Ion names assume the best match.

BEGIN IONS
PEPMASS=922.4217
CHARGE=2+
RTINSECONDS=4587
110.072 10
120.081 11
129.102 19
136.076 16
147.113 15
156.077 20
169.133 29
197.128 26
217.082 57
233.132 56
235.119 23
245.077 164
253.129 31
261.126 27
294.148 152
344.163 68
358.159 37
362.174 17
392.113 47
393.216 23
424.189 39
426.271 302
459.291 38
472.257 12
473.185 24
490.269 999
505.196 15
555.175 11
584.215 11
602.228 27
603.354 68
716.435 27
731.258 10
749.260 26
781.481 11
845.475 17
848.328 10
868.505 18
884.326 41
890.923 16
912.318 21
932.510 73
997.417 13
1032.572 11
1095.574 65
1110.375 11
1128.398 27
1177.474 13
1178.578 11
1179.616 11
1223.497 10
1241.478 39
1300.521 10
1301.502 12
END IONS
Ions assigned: 129.102 y(1)-H2O; 136.076 imm(Y); 147.113 y(1); 169.133 internal PV-CO; 197.128 internal PV; 217.082 a(2); 245.077 b(2); 294.148 y(2); 344.163 internal PVM(+15.99); 358.159 b(3); 392.113 internal DEM(+15.99); 393.216 y(3); 426.271 y(4)-CH4SO; 472.257 y(4)-H2O; 473.185 b(4); 490.269 y(4); 505.196 internal LDEM(+15.99); 555.175 internal DEM(+15.99)Y; 584.215 b(5)-H2O; 602.228 b(5); 603.354 y(5); 716.435 y(6); 731.258 b(6)-H2O; 749.260 b(6); 781.481 y(7)-CH4SO; 845.475 y(7); 848.328 b(7)-CH4SO; 868.505 y(8)-CH4SO; 884.326 a(7); 912.318 b(7); 932.510 y(8); 1095.574 y(9); 1110.375 b(9)-H2O; 1128.398 b(9); 1241.478 b(10)
ID: DELDEM(+15.99)YSELIPVM(+15.99)K
Probability correct: 99%
PTMs: oxidation on M6 and oxidation on M14
Elemental formula: C79H126N16O30S2
Calculated monoisotopic mass: 1842.8267 Da
Error: +1.2 ppm
Matched intensity: 87%
Bonds covered: 13 of 14
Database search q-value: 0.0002
Measured neutral mass: 1842.829 Da
Stretches of unproven order: D1-E2

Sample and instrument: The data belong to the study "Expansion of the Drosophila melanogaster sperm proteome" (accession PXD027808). The sample is from Drosophila melanogaster. The sample: strain: w1118; material: sperm from seminal vesicles; time: 7 days old; medium: cornmeal medium. Digestion enzyme: trypsin. Instrument used: Q Exactive.